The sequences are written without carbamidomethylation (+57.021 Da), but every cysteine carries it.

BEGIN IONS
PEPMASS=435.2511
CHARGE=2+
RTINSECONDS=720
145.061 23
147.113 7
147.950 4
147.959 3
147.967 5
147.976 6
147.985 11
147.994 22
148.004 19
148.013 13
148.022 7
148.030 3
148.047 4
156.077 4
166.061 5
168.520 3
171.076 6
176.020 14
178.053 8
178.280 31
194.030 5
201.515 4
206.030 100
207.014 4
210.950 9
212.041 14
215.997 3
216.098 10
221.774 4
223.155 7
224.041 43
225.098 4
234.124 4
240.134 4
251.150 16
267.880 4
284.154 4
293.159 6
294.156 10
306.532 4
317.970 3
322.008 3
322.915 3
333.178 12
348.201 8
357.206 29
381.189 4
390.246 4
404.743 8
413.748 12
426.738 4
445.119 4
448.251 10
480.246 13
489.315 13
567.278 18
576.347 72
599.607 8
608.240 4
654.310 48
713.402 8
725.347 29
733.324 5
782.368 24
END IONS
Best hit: (+43.01)-IHSVSRK - 85%; something else - 15%
Mods: carbamylation on the N-terminus
Chemical formula: C36H64N14O11
Monoisotopic mass: 868.4879 Da
Bonds covered: 5 of 6
Protein: Dual specificity protein phosphatase 14 (DUSP14, O95147)
Residues: 97-103
Organism: Homo sapiens
Observed mass: 868.488 Da
Residues the ladder does not order: S5-R6
Peak annotations:
m/z 147.113: y1+ +K
m/z 390.246: y3+ +SR
m/z 489.315: y4+ +V
m/z 576.347: y5+ +S
m/z 713.402: y6+ +H
m/z 357.206: y6++
m/z 294.156: b2+ +(+43.01)-IH
m/z 381.189: b3+ +S
m/z 348.201: y6-H2O++
m/z 426.738: parent-NH3++

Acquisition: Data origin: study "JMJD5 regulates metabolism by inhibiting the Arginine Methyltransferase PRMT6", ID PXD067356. The study's record names Homo sapiens and Mus musculus. PAC digest on HILIC beads (KingFisher) with trypsin; nanoLC on 25 cm Aurora C18 column, 70 min gradient; Orbitrap Fusion Lumos, DIA mode (45 windows). The sample: genotype: JMJD5 wild type. The digesting enzyme was trypsin. The spectra come from Orbitrap Fusion Lumos, and fragmentation was by HCD.